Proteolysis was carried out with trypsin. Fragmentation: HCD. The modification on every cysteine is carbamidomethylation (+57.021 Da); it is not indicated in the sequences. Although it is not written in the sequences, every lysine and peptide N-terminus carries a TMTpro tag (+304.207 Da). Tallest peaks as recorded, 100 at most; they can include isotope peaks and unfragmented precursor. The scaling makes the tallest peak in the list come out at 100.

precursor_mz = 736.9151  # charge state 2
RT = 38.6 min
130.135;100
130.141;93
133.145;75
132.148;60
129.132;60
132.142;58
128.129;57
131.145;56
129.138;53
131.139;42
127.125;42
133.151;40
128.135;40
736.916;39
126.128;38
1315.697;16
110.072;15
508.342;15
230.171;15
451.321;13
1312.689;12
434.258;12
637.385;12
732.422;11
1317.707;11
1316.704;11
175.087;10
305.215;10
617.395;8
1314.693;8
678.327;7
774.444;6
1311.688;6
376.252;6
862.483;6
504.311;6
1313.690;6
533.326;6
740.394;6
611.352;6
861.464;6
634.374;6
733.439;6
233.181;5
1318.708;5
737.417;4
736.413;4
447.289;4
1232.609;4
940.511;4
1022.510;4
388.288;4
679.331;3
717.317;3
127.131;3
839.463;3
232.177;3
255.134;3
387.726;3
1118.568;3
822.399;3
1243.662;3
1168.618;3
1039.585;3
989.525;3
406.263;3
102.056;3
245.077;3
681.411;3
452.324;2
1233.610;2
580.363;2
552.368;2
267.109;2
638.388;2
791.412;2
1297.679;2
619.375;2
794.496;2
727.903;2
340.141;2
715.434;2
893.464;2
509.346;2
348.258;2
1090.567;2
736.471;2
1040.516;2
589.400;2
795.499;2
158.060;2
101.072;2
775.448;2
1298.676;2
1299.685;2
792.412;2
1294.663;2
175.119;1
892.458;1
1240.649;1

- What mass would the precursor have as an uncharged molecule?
  1471.816 Da, the result of (m/z minus 1.00728) times 2.

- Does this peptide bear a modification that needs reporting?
  No modifications to list.

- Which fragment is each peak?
  451.321 -> y1 +K, 611.352 -> y2 +C, 740.394 -> y3 +E, 839.463 -> y4 +V, 940.511 -> y5 +T, 1039.585 -> y6 +V, 434.258 -> b1 +E, 533.326 -> b2 +V, 634.374 -> b3 +T, 733.439 -> b4 +V, 862.483 -> b5 +E, 1022.510 -> b6 +C, 715.434 -> b4-H2O, 406.263 -> a1, 736.916 -> precursor²⁺, 102.056 -> imm E, 305.215 -> tag ion, 126.128 -> reporter, 127.125 -> reporter, 127.131 -> reporter, 128.129 -> reporter, 128.135 -> reporter, 129.132 -> reporter, 129.138 -> reporter, 130.135 -> reporter, 130.141 -> reporter, 131.139 -> reporter, 131.145 -> reporter, 132.142 -> reporter, 132.148 -> reporter, 133.145 -> reporter, 133.151 -> reporter, 452.324 -> y1 13C, 737.417 -> precursor²⁺ 13C

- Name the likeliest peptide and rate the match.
  EVTVECK - secure, 99%

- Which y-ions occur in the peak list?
  y1, y2, y3, y4, y5 and y6.

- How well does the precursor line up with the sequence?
  m/z calculated: 736.9174. Resulting error: -3.1 ppm.

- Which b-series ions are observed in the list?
  b1, b2, b3, b4, b5 and b6.